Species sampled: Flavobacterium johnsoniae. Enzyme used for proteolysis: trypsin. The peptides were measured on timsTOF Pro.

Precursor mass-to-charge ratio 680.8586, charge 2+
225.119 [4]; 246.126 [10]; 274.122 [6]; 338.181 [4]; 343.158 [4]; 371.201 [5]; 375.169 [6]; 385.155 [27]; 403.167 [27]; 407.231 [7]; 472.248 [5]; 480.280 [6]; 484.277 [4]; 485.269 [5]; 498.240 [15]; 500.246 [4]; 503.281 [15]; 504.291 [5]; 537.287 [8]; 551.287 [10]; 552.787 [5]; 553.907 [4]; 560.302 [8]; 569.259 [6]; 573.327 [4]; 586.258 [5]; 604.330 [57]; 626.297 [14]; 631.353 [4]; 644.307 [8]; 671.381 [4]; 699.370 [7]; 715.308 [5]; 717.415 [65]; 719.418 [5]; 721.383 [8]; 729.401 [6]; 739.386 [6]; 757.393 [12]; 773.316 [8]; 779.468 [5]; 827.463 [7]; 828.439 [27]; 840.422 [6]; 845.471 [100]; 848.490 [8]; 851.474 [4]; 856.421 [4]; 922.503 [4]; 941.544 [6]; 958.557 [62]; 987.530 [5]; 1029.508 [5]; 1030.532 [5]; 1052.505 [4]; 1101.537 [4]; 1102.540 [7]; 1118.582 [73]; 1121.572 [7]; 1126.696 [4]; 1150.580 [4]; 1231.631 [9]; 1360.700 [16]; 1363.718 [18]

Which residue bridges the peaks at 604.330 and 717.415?
It works out to 113.085, which fits leucine or isoleucine (L/I) (residue mass 113.084).

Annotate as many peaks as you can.
503.28 -> y4, 604.33 -> y5 +T, 717.42 -> y6 +I, 845.47 -> y7 +Q, 958.56 -> y8 +L, 1118.58 -> y9 +C(+57.02), 403.17 -> b3 +ELC(+57.02), 644.31 -> b5 +LQ, 757.39 -> b6 +I, 1101.54 -> b9 +TNE, 485.27 -> y4-H2O, 827.46 -> y7-H2O, 828.44 -> y7-NH3, 551.29 -> y9-NH3²⁺, 225.12 -> b2-H2O, 385.16 -> b3-H2O, 498.24 -> b4-H2O, 626.30 -> b5-H2O, 739.39 -> b6-H2O, 840.42 -> b7-H2O, 375.17 -> a3, 729.40 -> a6, 246.13 -> LC(+57.02)-CO internal, 274.12 -> LC(+57.02) internal

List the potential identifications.
ELC(+57.02)LQITNELK (99%)